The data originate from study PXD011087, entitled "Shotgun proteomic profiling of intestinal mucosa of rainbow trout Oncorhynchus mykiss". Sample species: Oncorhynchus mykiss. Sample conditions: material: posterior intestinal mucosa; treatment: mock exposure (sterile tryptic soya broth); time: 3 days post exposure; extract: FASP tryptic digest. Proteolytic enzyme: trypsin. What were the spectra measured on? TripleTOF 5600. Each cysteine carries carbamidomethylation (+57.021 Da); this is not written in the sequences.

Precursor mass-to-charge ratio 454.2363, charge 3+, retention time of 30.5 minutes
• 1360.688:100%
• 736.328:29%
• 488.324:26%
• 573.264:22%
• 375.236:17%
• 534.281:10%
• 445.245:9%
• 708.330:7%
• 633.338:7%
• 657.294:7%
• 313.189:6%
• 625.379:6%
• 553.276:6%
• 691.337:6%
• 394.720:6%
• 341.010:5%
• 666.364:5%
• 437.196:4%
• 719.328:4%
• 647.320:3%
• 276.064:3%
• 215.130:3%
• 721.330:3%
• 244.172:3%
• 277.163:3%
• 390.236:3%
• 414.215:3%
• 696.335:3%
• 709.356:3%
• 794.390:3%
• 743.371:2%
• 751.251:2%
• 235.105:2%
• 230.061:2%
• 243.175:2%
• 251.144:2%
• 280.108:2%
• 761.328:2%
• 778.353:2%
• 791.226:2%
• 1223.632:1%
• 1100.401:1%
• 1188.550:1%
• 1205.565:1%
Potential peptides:
* RDATEYHLTVR	90%
Chemical formula: C58H93N19O19 | Calculated mass: 1359.6895 Da | Error: -1.8 ppm | Matched intensity: 35% | Bond coverage: 4 of 10 | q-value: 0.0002 | Observed mass: 1359.687 Da | Order not shown by the fragments: R1-E5, T9-R11
Fragment ions: 313.189 y5^2; 375.236 y3; 414.215 int(YHL); 437.196 b7^2; 488.324 y4; 573.264 b5; 625.379 y5; 708.330 a6; 736.328 b6